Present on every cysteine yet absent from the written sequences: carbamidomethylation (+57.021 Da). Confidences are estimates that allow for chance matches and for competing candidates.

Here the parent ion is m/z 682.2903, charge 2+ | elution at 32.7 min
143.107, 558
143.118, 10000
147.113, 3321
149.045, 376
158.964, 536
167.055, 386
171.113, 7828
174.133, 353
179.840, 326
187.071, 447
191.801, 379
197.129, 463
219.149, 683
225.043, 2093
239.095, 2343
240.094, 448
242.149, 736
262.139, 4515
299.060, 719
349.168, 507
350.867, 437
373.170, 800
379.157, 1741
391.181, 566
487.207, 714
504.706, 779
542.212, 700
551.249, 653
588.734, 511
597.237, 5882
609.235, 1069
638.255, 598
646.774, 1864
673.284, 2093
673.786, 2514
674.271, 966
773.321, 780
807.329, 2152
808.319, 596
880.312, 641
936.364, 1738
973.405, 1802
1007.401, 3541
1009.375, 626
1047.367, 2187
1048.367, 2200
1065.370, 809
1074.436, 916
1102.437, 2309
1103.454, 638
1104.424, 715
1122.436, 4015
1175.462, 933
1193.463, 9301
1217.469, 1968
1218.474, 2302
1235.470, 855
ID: AVADAEGHAEEDK plus a sodium ion in place of a proton (+21.982 Da), site not determined
Match confidence: fairly confident, 90%
Runners-up: none close
From protein: Chaperone protein DnaK (dnaK, Q6MNF8) | Residues: 507-519
Marked peaks: 143.118 is a2; 1193.463 is y11; 171.113 is b2; 597.237 is y11^2; 262.139 is y2; 1122.436 is y10; 1007.401 is y9; 147.113 is y1; 673.786 is precursor-17^2; 1102.437 is b11; 1218.474 is b12 iso1; 807.329 is y7; 673.284 is precursor-18^2; 1217.469 is b12; 646.774 is y12^2; 973.405 is b10; 936.364 is y8; 609.235 is b12^2; 1175.462 is y11-18; 373.170 is y3-18; 242.149 is b3; 1104.424 is y10-18; 487.207 is b10^2; 542.212 is y4; 638.255 is y12-17^2; 391.181 is y3; 588.734 is y11-17^2; 187.071 is internal AD

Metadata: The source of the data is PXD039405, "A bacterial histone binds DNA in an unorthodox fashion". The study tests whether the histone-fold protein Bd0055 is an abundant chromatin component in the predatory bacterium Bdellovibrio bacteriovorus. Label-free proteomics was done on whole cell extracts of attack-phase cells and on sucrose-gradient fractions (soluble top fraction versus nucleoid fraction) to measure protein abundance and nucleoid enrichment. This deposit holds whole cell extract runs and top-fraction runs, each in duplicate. Recorded for this sample: organism: Bdellovibrio bacteriovorus; material: cells; extract: whole cell extract; method: Q Exactive, HCD, 120 min gradient. Protease for the digest: trypsin. Fragmentation: HCD.